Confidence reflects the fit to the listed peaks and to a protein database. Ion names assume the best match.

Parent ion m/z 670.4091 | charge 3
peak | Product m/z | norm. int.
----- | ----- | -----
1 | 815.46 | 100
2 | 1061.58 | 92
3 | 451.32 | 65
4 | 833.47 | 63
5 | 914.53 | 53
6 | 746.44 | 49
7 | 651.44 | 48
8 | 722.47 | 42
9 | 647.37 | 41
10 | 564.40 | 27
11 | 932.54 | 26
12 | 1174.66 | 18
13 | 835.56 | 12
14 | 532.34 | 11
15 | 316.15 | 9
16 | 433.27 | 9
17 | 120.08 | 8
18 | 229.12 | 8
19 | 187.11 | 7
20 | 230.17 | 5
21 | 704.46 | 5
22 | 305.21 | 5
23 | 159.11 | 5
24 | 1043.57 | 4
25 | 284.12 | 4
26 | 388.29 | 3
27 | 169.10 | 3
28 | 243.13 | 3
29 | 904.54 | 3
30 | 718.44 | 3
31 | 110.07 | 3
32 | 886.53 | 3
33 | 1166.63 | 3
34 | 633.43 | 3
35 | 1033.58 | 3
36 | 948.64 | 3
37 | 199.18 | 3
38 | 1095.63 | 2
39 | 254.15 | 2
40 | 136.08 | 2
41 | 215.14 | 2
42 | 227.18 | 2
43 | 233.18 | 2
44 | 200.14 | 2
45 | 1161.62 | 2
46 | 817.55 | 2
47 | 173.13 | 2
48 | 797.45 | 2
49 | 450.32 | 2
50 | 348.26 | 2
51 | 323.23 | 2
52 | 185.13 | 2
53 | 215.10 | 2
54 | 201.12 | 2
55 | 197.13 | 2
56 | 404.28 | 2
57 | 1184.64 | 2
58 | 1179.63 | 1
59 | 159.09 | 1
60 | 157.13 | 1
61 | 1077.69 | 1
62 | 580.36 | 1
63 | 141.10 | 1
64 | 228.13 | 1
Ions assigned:
y1 +K[+304.2071] 451.32
y2 +L 564.40
y3 +S 651.44
y4 +A 722.47
y5 +L 835.56
y6 +L 948.64
y7 +E 1077.69
b1 +[+304.2071]-Q 433.27
b2 +V 532.34
b3 +D 647.37
b4 +V 746.44
b5 +S 833.47
b6 +V 932.54
b7 +E 1061.58
b8 +L 1174.66
y3-H2O 633.43
y4-H2O 704.46
y5-H2O 817.55
y8-NH3²⁺ 580.36
b5-H2O 815.46
b6-H2O 914.53
b7-H2O 1043.57
a4 718.44
a6 904.54
a7 1033.58
internal LA-CO 157.13
internal VS-CO 159.11
internal VS-H2O 169.10
internal SL-CO 173.13
internal LA 185.13
internal VS 187.11
internal LL-CO 199.18
internal SL 201.12
internal VD 215.10
internal EL-CO 215.14
internal LL 227.18
internal VE 229.12
internal EL 243.13
internal SVE 316.15
intact tag 305.21
Top hit: [+304.2071]-QVDVSVELLASLK[+304.2071] [near certain]
PTMs: a TMTpro tag on the N-terminus and a TMTpro tag on K13
Chemical formula: C78[13C]14H159N17[15N]4O27
Explained intensity: 93%
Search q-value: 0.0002
Source protein: F-box protein 41 (Fbxo41, A0A0G2K9A9)
Position in protein: 273-285
Organism: Rattus norvegicus
Residues the ladder does not order: none

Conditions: Organism: Rattus norvegicus. Sample conditions: material: hippocampus; time: young adult (8 weeks old at start); tmt mix: ethanol gavage and water gavage rats; fraction: 8. Protease used: trypsin. Tandem mass spectra were obtained on Q Exactive HF.